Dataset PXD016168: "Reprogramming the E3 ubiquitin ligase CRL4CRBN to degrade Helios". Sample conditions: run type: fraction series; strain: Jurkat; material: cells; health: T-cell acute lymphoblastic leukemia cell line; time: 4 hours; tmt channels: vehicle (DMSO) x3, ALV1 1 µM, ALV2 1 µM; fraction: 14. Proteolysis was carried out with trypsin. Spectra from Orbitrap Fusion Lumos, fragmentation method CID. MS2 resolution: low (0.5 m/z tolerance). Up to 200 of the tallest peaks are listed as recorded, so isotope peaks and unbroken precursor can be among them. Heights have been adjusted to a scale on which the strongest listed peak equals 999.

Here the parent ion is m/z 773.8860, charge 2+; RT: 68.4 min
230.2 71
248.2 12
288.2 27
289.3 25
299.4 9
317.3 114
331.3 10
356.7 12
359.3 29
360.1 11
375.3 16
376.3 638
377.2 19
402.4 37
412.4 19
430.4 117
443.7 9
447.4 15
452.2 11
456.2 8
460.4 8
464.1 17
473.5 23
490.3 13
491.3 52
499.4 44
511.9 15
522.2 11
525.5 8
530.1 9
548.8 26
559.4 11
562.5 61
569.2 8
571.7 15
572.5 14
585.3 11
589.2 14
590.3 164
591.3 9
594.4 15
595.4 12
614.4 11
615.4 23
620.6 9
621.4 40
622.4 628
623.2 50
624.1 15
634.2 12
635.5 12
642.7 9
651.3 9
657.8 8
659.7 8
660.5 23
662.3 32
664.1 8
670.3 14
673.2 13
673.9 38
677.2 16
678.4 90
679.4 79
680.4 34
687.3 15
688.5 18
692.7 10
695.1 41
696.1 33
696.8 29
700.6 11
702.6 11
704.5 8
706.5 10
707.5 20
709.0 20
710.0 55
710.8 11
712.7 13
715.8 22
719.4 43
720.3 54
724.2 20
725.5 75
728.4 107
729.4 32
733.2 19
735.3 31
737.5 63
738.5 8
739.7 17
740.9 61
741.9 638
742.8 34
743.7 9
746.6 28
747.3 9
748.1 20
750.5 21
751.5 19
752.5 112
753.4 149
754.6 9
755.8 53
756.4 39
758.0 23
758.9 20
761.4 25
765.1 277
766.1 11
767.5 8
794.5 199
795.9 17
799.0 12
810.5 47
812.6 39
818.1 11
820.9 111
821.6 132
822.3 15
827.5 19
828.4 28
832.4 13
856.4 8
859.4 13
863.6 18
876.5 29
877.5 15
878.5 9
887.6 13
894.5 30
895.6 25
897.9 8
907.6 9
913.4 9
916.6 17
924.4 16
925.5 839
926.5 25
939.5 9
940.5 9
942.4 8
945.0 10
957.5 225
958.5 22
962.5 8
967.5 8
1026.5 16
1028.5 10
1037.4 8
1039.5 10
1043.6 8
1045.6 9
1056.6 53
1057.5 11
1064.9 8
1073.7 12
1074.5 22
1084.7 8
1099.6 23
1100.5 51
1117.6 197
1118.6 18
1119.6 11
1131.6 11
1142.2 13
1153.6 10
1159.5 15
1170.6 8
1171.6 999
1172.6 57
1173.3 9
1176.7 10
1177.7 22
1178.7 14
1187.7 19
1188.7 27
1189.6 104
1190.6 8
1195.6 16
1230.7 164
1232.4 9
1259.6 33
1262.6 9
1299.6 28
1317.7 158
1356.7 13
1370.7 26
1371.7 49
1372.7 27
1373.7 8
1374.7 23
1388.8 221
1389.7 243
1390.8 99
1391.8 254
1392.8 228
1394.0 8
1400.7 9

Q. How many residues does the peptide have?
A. A total of 9 residues.

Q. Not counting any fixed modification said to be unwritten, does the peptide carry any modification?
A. Yes, the peptide has a TMT 6/10/11-plex tag on the N-terminus, carbamidomethylation on C3 and a TMT 6/10/11-plex tag on K9.

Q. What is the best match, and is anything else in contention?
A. [TMT6plex]-SLC[Carbamidomethyl]YGDMDK[TMT6plex]
P(correct): 99%
Not ruled out: none close

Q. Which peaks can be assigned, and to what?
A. y1 +K[TMT6plex] at 376.3 | y2 +D at 491.3 | y3 +M at 622.4 | y4 +D at 737.5 | y5 +G at 794.5 | y6 +Y at 957.5 | y7 +C[Carbamidomethyl] at 1117.6 | y8 +L at 1230.7 | b1 +[TMT6plex]-S at 317.3 | b2 +L at 430.4 | b3 +C[Carbamidomethyl] at 590.3 | b4 +Y at 753.4 | b5 +G at 810.5 | b6 +D at 925.5 | b7 +M at 1056.6 | b8 +D at 1171.6 | y1-NH3 at 359.3 | y2-H2O at 473.5 | y4-H2O at 719.4 | y4-NH3 at 720.3 | y7-H2O at 1099.6 | y7-NH3 at 1100.5 | a2 at 402.4 | a3 at 562.5 | a4 at 725.5 | precursor-H2O 2+ at 765.1 | y1 iso1 at 377.2 | b3 iso1 at 591.3 | y4 iso1 at 738.5 | b4 iso1 at 754.6 | b6 iso1 at 926.5 | y6 iso1 at 958.5 | b7 iso1 at 1057.5 | y7 iso1 at 1118.6 | b8 iso1 at 1172.6

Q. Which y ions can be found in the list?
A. y1, y2, y3, y4, y5, y6, y7 and y8.

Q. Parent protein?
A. Copine-3 (CPNE3, O75131), residues 200 to 208.

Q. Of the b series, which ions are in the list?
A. b1, b2, b3, b4, b5, b6, b7 and b8.